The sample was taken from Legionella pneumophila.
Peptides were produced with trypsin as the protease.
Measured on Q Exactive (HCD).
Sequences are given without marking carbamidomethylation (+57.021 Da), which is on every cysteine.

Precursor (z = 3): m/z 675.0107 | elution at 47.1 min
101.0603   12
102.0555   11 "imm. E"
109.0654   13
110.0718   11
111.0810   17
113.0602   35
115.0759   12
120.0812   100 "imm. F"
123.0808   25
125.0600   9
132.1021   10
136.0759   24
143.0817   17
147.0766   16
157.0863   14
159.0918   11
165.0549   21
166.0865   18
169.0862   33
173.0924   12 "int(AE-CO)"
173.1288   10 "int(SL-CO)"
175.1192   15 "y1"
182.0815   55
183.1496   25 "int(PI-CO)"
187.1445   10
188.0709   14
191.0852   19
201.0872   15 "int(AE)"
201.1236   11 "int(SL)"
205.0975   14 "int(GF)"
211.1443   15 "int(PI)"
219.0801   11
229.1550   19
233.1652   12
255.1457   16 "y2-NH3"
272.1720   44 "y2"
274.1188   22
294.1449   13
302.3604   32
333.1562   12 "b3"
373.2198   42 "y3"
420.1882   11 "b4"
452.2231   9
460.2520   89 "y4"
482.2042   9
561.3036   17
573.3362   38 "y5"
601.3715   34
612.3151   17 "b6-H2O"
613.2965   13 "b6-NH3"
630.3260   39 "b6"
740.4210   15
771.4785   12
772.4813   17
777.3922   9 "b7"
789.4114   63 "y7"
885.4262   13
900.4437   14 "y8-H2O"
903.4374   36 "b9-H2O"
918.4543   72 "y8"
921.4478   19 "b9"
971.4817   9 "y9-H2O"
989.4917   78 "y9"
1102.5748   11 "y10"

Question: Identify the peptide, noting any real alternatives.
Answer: QGFSPIFGSLAEDTISTPR, probability 0.99

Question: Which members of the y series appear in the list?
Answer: y1, y2, y3, y4, y5, y7, y8, y9 and y10.

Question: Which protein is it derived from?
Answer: DUF1574 domain-containing protein (JBK99_10635, A0AAN5Q2E5), residues 231 to 249; it is shared, with other genes numbering 1.